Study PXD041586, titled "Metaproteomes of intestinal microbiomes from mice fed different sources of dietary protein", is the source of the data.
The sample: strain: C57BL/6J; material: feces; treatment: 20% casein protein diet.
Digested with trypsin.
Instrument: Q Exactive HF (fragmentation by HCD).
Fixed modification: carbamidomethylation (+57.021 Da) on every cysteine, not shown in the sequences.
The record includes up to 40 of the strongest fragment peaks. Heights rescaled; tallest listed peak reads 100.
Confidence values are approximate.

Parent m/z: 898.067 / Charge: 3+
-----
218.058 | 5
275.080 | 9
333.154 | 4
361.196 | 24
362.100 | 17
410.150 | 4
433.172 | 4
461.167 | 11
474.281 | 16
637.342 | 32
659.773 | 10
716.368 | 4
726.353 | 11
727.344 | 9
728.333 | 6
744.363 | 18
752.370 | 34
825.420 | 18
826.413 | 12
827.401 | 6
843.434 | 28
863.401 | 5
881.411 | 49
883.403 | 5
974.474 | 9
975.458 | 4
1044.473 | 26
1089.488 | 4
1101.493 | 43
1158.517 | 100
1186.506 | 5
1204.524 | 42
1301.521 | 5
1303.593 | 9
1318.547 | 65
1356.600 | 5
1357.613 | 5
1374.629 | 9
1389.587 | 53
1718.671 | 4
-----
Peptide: FGQGSGPIVMDDVACGGYEDYLWR
Match probability: 0.99
Alternative assignments: none close
Modified residues: only the fixed ones | Theoretical neutral mass: 2691.1734 Da | Bonds covered: 15 of 23 | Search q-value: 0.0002 | Protein: Scavenger receptor cysteine-rich domain-containing protein DMBT1 (Dmbt1, Q60997) | Stretches of unproven order: F1-Q3, G4-I8, W23-R24
Interpreted peaks: 1158.517 -> y(9) | 1318.547 -> y(10) | 1389.587 -> y(11) | 881.411 -> y(6) | 1101.493 -> y(8) | 1204.524 -> b(12) | 752.370 -> y(5) | 637.342 -> y(4) | 843.434 -> b(9) | 1044.473 -> y(7) | 361.196 -> y(2) | 744.363 -> b(8) | 825.420 -> b(9)-H2O | 362.100 -> int(MDD) | 474.281 -> y(3) | 826.413 -> b(9)-NH3 | 461.167 -> int(VMDD) | 726.353 -> b(8)-H2O | 659.773 -> y(10)^2+ | 1303.593 -> b(13) | 1374.629 -> b(14) | 275.080 -> int(CGG) | 727.344 -> b(8)-NH3 | 974.474 -> b(10) | 218.058 -> int(CG) | 1357.613 -> b(14)-NH3 | 1301.521 -> y(10)-NH3 | 1186.506 -> b(12)-H2O | 863.401 -> y(6)-H2O | 716.368 -> a(8) | 333.154 -> b(3)